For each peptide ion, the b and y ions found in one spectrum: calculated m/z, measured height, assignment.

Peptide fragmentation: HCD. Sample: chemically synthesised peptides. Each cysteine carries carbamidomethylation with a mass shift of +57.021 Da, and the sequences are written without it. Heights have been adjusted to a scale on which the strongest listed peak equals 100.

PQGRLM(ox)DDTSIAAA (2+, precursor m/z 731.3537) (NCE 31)
161.092 : 15 <y2> / 226.119 : 12 <b2> /
232.129 : 9 <y3> / 283.140 : 1 <b3> /
345.213 : 2 <y4> / 407.697 : 4 <b7 2+> /
432.245 : 1 <y5> / 439.241 : 4 <b4> /
465.211 : 17 <b8 2+> / 515.735 : 23 <b9 2+> /
552.325 : 2 <b5> / 559.251 : 100 <b10 2+> /
615.793 : 32 <b11 2+> / 651.311 : 35 <b12 2+> /
686.830 : 10 <b13 2+> / 699.361 : 10 <b6> /
814.388 : 7 <b7> / 929.415 : 11 <b8> /
1030.462 : 8 <b9> / 1117.494 : 27 <b10> /
1230.578 : 13 <b11> / 1236.589 : 2 <y12> /
1301.615 : 7 <b12>

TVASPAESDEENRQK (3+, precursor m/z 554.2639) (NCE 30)
147.113 : 3 <y1> / 201.123 : 28 <b2> /
272.160 : 4 <b3> / 503.233 : 3 <y8 2+> /
567.755 : 4 <y9 2+> / 603.273 : 5 <y10 2+> /
651.800 : 80 <y11 2+> / 695.316 : 33 <y12 2+> /
730.834 : 100 <y13 2+> / 780.368 : 3 <y14 2+> /
918.428 : 2 <y7> / 1005.460 : 9 <y8> /
1134.502 : 3 <y9> / 1205.539 : 3 <y10>

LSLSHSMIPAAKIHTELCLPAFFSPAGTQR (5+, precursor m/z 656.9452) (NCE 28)
175.119 : 6 <y1> / 201.123 : 8 <b2> /
314.207 : 1 <b3> / 315.172 : 59 <y6 2+> /
358.688 : 13 <y7 2+> / 404.225 : 3 <y3> /
435.231 : 2 <b8 2+> / 461.247 : 27 <y4> /
483.758 : 2 <b9 2+> / 519.276 : 3 <b10 2+> /
532.284 : 27 <y5> / 538.298 : 4 <b5> /
610.670 : 3 <b17 3+> / 618.842 : 2 <b12 2+> /
625.330 : 4 <b6> / 629.337 : 100 <y6> /
664.013 : 13 <b18 3+> / 701.708 : 12 <b19 3+> /
716.369 : 36 <y7> / 725.046 : 2 <y19 3+> /
726.359 : 2 <y13 2+> / 734.059 : 5 <b20 3+> /
743.914 : 2 <b14 2+> / 756.371 : 9 <b7> /
757.738 : 11 <b21 3+> / 794.437 : 3 <b15 2+> /
842.449 : 3 <y23 3+> / 847.422 : 2 <y15 2+> /
858.959 : 3 <b16 2+> / 863.437 : 11 <y8> /
869.455 : 23 <b8> / 915.501 : 7 <b17 2+> /
993.514 : 2 <b28 3+> / 995.516 : 12 <b18 2+> /
1010.505 : 3 <y9> / 1052.058 : 18 <b19 2+> /
1100.584 : 1 <b20 2+> / 1122.583 : 3 <y20 2+> /
1136.103 : 8 <b21 2+> / 1178.595 : 2 <y11> /
1209.637 : 2 <b22 2+> / 1236.677 : 2 <b12>

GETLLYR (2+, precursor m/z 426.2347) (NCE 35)
175.119 : 40 <y1> / 187.071 : 39 <b2> /
282.679 : 4 <y4 2+> / 288.119 : 12 <b3> /
338.182 : 45 <y2> / 451.266 : 100 <y3> /
564.350 : 46 <y4> / 665.398 : 70 <y5>

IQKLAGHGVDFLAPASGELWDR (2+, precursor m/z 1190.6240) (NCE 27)
175.119 : 44 <y1> / 242.150 : 21 <b2> /
748.446 : 22 <b7> / 1006.005 : 21 <y19 2+> /
1019.563 : 54 <b10> / 1030.495 : 100 <y9> /
1070.053 : 71 <y20 2+> / 1101.532 : 33 <y10> /
1214.616 : 23 <y11> / 1279.716 : 32 <b12> /
1350.753 : 65 <b13> / 1361.685 : 53 <y12> /
1632.802 : 68 <y15> / 1769.861 : 20 <y16> /
1826.882 : 26 <y17> / 1897.919 : 32 <y18>

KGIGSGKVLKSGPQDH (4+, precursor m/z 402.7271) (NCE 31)
156.077 : 100 <y1> / 186.124 : 23 <b2> /
248.611 : 36 <y4 2+> / 271.104 : 30 <y2> /
277.122 : 11 <y5 2+> / 299.208 : 6 <b3> /
314.692 : 2 <b7 2+> / 320.638 : 8 <y6 2+> /
327.510 : 3 <y9 3+> / 352.557 : 2 <b11 3+> /
356.229 : 8 <b4> / 364.227 : 5 <b8 2+> /
370.208 : 4 <y10 3+> / 371.564 : 3 <b12 3+> /
384.685 : 38 <y7 2+> / 389.216 : 5 <y11 3+> /
399.162 : 11 <y3> / 403.915 : 2 <b13 3+> /
418.226 : 5 <y12 3+> / 420.769 : 4 <b9 2+> /
437.233 : 17 <y13 3+> / 441.227 : 34 <y8 2+> /
443.261 : 8 <b5> / 474.928 : 11 <y14 3+> /
484.816 : 4 <b10 2+> / 484.944 : 2 <b15 3+> /
490.762 : 28 <y9 2+> / 493.935 : 51 <y15 3+> /
496.215 : 33 <y4> / 500.283 : 18 <b6> /
553.237 : 32 <y5> / 554.809 : 5 <y10 2+> /
583.320 : 6 <y11 2+> / 626.836 : 7 <y12 2+> /
628.378 : 11 <b7> / 640.269 : 68 <y6> /
655.347 : 68 <y13 2+> / 727.446 : 2 <b8> /
768.363 : 22 <y7> / 840.530 : 3 <b9> /
881.448 : 12 <y8> / 980.516 : 5 <y9>